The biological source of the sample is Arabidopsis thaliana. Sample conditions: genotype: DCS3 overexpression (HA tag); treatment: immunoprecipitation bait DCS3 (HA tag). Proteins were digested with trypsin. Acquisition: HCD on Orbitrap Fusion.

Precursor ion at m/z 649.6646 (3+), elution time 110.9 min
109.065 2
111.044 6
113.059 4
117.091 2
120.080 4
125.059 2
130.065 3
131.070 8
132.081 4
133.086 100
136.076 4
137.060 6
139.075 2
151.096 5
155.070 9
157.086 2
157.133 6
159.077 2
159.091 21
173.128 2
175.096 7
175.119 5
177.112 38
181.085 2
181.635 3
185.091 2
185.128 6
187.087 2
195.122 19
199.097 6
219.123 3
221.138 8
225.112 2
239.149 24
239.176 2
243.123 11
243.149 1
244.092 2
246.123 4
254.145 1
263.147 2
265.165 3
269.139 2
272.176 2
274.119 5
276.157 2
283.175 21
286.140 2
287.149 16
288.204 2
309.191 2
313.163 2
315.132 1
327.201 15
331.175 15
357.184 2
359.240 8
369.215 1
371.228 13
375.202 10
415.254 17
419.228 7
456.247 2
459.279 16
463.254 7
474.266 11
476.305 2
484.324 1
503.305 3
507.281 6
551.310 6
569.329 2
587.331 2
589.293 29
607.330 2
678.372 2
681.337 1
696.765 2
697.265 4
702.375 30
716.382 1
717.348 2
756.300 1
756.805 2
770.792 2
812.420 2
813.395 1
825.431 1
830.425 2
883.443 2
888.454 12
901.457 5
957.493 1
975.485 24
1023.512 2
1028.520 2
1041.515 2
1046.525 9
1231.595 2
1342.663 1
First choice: IATTTVENAASWIDDALR [very high, 99%]
Elemental formula: C84H135N23O30
Theoretical neutral mass: 1945.9745 Da
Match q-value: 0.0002
Source protein: Alanine-tRNA ligase (At2g45060, Q94AZ5)
Residues: 34-51
Protein's organism: Arabidopsis thaliana
Order taken from the database: I1-A2, T3-V6
Identified fragments:
175.12: y1+ +R
288.20: y2+ +L
359.24: y3+ +A
474.27: y4+ +D
589.29: y5+ +D
702.38: y6+ +I
888.45: y7+ +W
975.49: y8+ +S
1046.53: y9+ +A
1231.60: y11+ +NA
185.13: b2+ +IA
587.33: b6+
716.38: b7+ +E
830.43: b8+ +N
901.46: b9+ +A
1028.52: y9-H2O+
369.22: b4-H2O+
569.33: b6-H2O+
812.42: b8-H2O+
813.40: b8-NH3+
883.44: b9-H2O+
1041.52: b11-H2O+
157.13: a2+
315.13: int(ENA)
159.09: imm W